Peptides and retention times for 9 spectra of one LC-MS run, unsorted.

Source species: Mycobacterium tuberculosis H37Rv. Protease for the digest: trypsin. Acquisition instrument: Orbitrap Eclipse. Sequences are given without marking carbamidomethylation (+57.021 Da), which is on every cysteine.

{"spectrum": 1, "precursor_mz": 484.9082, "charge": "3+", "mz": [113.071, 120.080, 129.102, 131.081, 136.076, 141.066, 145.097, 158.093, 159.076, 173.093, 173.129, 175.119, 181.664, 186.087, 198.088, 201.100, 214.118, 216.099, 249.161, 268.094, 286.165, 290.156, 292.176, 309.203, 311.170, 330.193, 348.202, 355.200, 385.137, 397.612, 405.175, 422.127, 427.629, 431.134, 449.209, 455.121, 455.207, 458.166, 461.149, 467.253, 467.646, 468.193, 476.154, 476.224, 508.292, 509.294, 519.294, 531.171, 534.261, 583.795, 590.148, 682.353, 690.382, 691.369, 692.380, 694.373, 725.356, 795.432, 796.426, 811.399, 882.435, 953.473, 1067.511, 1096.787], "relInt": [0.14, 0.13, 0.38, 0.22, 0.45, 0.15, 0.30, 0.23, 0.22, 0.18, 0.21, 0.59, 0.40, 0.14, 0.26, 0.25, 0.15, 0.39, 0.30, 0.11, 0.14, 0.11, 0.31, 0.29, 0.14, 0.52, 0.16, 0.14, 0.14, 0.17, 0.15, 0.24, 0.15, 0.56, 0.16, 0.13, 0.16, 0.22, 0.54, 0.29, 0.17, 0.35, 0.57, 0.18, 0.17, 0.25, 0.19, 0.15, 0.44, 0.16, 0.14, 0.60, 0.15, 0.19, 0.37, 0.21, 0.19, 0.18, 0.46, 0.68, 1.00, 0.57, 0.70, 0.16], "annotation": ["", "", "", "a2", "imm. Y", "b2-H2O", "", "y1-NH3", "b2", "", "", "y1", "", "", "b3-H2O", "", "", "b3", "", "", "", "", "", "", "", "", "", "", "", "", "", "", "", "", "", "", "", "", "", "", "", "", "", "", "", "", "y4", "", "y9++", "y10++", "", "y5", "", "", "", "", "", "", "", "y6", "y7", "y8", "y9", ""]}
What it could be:
- ASGAVNAAEYESKR	very strong
Retention time: 36.0 min

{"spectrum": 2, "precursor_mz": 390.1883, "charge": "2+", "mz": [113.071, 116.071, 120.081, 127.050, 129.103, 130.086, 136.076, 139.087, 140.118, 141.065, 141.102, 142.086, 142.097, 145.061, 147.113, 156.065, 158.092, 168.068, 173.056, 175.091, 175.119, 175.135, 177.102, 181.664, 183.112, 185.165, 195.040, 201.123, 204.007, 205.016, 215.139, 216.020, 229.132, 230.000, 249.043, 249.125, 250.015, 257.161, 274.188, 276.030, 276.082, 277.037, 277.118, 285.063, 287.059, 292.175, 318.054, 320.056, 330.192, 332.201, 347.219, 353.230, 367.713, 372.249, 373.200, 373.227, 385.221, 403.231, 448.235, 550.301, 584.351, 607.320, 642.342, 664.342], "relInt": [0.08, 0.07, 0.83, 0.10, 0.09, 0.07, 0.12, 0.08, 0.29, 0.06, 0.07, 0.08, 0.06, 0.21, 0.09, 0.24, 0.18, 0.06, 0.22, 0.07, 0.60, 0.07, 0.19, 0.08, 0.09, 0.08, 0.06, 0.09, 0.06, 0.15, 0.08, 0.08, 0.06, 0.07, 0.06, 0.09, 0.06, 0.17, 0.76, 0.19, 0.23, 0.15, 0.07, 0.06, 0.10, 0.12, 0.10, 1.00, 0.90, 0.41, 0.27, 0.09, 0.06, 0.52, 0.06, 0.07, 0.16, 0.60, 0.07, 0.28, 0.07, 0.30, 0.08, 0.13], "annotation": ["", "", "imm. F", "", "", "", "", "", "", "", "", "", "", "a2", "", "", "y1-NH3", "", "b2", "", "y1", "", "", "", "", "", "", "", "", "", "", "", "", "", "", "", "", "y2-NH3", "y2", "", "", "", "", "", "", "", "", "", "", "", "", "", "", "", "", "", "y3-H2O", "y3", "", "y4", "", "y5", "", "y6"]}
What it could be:
- DGGFEVR	very strong
Retention time: 40.3 min

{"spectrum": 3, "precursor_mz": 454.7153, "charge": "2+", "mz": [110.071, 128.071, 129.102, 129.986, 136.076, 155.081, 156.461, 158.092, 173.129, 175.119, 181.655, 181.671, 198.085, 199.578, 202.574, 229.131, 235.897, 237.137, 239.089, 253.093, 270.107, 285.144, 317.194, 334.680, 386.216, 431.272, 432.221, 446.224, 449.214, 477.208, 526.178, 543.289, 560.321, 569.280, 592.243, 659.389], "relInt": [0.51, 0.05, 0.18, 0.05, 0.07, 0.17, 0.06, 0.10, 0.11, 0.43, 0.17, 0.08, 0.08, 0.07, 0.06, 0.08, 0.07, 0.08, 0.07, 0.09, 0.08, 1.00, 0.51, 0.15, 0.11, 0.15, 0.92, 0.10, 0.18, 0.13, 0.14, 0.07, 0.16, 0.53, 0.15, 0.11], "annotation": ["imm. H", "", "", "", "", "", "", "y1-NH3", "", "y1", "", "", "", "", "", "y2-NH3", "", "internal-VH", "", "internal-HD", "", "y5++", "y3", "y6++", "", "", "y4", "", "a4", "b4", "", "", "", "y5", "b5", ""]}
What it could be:
- (pyro)-QEVHDAAR	very strong
Retention time: 22.0 min

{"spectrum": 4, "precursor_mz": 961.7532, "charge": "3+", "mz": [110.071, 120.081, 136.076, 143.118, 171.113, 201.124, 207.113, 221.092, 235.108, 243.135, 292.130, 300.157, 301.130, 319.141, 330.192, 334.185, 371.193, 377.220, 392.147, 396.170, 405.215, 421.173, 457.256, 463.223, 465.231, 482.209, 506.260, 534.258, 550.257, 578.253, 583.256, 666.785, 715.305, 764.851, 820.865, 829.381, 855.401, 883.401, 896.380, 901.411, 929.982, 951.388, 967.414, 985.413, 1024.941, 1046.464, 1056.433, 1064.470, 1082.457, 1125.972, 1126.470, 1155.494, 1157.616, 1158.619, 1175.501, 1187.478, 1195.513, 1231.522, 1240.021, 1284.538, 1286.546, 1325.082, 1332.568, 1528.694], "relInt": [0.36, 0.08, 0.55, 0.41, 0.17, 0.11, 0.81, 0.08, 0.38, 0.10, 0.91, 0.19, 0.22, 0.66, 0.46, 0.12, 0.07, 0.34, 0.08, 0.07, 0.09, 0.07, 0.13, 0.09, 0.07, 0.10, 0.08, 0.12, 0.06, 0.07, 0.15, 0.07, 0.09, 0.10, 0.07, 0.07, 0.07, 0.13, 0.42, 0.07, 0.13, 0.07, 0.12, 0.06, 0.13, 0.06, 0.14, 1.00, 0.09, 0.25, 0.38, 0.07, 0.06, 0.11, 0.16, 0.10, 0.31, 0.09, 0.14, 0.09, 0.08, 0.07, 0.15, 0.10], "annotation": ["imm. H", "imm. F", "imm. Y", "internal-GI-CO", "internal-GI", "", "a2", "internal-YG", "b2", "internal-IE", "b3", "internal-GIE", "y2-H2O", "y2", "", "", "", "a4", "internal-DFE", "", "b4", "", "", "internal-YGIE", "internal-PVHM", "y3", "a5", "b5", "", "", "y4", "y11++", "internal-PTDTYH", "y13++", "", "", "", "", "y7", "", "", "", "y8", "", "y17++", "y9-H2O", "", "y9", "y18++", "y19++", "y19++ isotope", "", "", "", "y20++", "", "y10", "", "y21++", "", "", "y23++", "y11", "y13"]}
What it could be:
- AYGIEVSDFEDEPVHMPAPTDTYHY	very strong
Retention time: 123.1 min

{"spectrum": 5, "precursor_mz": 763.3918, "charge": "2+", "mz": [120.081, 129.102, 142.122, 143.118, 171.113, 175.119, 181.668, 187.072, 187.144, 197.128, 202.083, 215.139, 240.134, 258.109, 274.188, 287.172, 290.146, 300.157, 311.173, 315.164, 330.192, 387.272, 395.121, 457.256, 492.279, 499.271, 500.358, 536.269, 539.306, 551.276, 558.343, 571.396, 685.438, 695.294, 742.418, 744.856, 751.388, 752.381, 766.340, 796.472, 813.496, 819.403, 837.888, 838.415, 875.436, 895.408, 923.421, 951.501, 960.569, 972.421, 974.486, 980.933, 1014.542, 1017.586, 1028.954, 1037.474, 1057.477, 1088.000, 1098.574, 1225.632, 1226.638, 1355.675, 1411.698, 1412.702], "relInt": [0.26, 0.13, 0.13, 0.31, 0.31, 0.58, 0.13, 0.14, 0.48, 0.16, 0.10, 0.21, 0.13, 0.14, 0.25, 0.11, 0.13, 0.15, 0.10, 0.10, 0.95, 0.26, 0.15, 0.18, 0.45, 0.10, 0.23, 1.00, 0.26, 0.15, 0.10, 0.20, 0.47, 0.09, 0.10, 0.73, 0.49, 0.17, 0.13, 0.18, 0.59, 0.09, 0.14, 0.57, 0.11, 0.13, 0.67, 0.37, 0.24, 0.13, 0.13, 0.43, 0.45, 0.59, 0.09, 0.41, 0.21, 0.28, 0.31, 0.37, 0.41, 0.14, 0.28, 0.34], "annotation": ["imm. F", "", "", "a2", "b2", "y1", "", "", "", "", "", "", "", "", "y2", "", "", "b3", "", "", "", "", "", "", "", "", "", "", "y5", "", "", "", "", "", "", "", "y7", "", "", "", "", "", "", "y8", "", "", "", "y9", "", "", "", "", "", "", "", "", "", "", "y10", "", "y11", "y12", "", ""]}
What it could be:
- GLEQFLSPDGHAVR	very strong
Retention time: 125.0 min

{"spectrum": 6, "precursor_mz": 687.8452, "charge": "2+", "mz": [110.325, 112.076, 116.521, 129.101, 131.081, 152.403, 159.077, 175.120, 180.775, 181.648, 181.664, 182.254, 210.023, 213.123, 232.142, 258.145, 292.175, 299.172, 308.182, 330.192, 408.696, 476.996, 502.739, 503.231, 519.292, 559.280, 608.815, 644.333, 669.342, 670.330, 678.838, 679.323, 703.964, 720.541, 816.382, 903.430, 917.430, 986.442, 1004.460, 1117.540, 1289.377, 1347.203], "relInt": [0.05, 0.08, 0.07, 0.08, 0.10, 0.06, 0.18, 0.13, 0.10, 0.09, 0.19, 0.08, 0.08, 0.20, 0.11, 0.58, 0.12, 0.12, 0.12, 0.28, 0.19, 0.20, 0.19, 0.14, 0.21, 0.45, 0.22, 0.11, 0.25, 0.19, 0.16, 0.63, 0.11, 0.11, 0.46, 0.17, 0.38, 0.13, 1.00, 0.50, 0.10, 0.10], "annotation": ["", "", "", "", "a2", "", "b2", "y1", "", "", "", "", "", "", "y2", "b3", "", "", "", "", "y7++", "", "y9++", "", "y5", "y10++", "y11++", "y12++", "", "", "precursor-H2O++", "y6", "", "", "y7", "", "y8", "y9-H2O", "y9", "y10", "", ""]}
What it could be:
- SAVLSTHCSTVGR	very strong
Retention time: 37.4 min

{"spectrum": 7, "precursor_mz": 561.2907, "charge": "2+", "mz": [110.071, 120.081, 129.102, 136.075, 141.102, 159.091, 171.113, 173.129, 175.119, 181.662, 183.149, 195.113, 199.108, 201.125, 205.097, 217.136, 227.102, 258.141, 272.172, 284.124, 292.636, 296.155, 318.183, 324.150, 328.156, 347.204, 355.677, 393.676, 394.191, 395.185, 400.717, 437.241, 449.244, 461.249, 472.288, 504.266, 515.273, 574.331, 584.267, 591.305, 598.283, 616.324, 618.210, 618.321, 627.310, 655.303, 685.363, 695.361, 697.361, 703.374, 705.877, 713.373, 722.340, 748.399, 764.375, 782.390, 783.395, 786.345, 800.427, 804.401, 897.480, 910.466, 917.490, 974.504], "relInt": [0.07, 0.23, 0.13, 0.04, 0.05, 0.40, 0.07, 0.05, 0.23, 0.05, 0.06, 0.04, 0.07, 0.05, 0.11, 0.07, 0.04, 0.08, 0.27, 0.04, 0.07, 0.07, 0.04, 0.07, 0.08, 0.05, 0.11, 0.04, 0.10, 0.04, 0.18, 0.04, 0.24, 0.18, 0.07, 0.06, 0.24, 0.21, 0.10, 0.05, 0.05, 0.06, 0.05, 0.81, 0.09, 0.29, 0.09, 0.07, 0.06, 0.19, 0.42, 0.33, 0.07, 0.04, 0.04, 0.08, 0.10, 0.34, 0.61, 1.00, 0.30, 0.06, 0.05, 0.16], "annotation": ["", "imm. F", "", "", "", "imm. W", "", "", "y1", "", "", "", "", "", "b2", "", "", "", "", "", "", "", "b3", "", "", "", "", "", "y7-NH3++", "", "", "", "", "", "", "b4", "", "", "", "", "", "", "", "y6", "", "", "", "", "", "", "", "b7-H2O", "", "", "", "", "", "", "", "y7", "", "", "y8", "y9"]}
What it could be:
- FGIWGGLSER	very strong
Probable second peptide in the scan: MLWHAM(ox)PPELNTAR (3+, m/z 561.61): 347.204 [y3]; 461.249 [y4]; 574.331 [y5]; 703.374 [y6]; 786.345 [b6]; 800.427 [y7]; 897.480 [y8]
Retention time: 123.2 min

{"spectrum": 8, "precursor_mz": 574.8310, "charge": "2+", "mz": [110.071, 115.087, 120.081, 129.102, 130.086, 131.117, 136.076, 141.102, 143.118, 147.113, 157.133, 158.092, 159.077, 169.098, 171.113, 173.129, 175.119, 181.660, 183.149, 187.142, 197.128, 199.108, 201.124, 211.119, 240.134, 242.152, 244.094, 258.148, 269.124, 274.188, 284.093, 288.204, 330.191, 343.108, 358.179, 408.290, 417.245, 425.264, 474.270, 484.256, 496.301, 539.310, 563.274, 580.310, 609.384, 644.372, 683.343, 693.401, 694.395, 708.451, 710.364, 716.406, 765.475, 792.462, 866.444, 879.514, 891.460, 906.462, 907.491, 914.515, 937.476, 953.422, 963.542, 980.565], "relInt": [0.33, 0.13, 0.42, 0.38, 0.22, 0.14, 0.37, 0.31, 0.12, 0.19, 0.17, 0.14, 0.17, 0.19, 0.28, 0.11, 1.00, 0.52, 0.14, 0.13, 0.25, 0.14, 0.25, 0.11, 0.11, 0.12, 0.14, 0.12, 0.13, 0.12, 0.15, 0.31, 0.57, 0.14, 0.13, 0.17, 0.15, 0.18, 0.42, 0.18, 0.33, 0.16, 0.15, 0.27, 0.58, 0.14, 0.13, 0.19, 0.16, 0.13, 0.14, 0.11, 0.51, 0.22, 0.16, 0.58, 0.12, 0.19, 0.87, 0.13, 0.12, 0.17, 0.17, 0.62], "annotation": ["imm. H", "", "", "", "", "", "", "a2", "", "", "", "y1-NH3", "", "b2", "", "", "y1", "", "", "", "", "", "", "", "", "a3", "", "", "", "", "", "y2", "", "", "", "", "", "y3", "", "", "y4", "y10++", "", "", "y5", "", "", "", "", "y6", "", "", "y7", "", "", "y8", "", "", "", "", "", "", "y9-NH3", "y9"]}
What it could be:
- APTNGVIAHLR	very strong
Retention time: 103.1 min

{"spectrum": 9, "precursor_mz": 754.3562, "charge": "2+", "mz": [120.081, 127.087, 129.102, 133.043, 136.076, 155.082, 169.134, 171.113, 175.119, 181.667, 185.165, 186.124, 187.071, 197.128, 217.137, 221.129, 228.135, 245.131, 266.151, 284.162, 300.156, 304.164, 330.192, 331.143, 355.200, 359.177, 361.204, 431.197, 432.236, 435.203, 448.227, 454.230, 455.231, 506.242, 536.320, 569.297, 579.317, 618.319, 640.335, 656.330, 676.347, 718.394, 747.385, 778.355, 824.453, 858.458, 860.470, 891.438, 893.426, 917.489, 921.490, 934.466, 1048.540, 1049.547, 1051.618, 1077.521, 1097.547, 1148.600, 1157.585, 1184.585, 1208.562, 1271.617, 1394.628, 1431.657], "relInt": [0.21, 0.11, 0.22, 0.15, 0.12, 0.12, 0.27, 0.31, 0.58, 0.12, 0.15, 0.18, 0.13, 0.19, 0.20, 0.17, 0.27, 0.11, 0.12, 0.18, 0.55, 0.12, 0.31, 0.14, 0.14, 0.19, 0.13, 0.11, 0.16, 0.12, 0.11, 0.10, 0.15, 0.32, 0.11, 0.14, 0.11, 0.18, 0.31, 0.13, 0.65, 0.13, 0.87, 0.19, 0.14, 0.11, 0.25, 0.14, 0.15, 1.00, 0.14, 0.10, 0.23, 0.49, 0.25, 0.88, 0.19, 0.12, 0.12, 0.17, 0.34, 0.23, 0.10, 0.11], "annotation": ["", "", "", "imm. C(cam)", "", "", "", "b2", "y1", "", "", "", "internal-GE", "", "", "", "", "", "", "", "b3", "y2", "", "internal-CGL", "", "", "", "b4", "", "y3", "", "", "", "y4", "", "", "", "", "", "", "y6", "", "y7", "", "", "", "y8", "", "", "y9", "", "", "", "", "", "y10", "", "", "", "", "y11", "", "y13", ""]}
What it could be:
- LGEMCGLAGIAMER	very strong
Retention time: 109.1 min